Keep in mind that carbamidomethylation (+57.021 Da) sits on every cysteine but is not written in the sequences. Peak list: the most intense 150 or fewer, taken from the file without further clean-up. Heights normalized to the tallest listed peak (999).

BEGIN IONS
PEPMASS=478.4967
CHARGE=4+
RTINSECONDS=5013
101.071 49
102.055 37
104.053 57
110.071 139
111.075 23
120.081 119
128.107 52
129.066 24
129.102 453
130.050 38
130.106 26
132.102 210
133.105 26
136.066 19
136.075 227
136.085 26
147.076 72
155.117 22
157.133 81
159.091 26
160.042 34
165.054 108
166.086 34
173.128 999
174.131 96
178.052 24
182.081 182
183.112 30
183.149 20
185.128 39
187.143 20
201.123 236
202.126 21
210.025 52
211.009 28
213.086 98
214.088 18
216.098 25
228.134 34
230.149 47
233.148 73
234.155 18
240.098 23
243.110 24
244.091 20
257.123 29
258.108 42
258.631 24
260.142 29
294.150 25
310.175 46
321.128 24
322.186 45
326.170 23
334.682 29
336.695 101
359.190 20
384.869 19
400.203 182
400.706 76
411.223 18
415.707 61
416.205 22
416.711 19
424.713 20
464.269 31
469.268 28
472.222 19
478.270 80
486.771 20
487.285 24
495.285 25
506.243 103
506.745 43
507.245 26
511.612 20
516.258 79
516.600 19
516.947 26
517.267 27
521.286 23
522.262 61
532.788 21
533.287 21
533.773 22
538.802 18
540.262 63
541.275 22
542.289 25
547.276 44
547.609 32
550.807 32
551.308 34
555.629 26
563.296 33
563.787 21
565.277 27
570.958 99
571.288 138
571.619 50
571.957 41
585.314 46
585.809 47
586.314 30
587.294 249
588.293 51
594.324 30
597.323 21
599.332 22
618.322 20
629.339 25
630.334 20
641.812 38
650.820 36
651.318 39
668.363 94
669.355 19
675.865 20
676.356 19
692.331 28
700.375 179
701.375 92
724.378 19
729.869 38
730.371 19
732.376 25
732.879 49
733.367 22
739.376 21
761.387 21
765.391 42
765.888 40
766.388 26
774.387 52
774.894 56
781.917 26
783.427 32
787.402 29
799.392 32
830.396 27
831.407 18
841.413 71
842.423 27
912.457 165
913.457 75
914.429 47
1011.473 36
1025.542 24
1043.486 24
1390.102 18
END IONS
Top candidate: SLAPRFDLPDMKETKY
Match confidence: firm
Formula: C86H135N21O26S | Calculated monoisotopic mass: 1909.9608 Da | Mass error: -1.6 ppm | Bond coverage: 13 of 15 | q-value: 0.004 | From protein: Interferon-induced, double-stranded RNA-activated protein kinase (EIF2AK2, P19525) | Neutral mass: 1909.958 Da | Termini: one end was not made by the enzyme | Order not shown by the fragments: P4-F6
Peak labels: imm(E) (102.055), imm(M) (104.053), imm(F) (120.081), imm(Y) (136.075), y_2-NH3++ (147.076), int(LA-CO) (157.133), a_2 (173.128), a_2 13C (174.131), y_1 (182.081), b_2-H2O (183.112), int(LA) (185.128), b_2 (201.123), b_2 13C (202.126), int(PD) (213.086), int(PD) 13C (214.088), int(TK) (230.149), int(MK) (260.142), y_2 (310.175), y_5-NH3++ (326.170), y_5++ (334.682), b_6++ (336.695), int(KET) (359.190), y_6++ (400.203), y_6++ 13C (400.706), y_3 (411.223), int(PDMK) (472.222), int(KETK) (487.285), y_8++ (506.243), y_8++ 13C (506.745), y_8++ 13C2 (507.245), int(PRFD) (516.258), y_4-H2O (522.262), y_4 (540.262), y_13+++ (547.276), y_13+++ 13C (547.609), y_14+++ (570.958), y_14+++ 13C (571.288), y_14+++ 13C2 (571.619), y_14+++ 13C3 (571.957), int(PRFDL) (629.339), y_5 (668.363), b_7 (787.402), y_6 (799.392), y_15++ (912.457), y_7 (914.429), y_8 (1011.473)

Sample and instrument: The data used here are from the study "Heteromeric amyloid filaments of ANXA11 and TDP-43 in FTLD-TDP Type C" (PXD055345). Sample from Homo sapiens. The sample: material: prefrontal cortex, sarkosyl-insoluble filament extract; clinical group: FTLD-TDP type C; extract: sarkosyl-insoluble, chymotrypsin digest; fraction: 1. Proteins were subjected to digestion with chymotrypsin. The mass spectrometer used was Q Exactive Plus, with HCD as the fragmentation method.